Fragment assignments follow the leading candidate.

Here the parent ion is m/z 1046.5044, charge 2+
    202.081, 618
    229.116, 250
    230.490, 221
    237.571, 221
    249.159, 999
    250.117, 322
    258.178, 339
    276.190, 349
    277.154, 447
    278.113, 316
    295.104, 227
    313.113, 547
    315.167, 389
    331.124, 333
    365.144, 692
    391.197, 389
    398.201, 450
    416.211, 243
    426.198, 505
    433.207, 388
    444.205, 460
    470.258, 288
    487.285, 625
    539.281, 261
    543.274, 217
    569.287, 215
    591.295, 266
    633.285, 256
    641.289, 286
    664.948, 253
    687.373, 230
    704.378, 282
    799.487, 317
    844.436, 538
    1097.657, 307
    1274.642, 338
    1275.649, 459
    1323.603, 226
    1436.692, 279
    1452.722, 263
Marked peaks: a2 (249.159), b2 (277.154), y5 (591.295), b5 (641.289), y6 (704.378), y8-CH4SO (844.436), y12-CH4SO (1274.642), y12-CH4SO 13C (1275.649)
Best match: YISNYLSTEIGM(ox)LSDLEK (weak)

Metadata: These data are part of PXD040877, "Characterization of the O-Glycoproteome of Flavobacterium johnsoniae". organism=Flavobacterium johnsoniae UW101. Digestion: trypsin. Mass spectrometer: Orbitrap Fusion Lumos.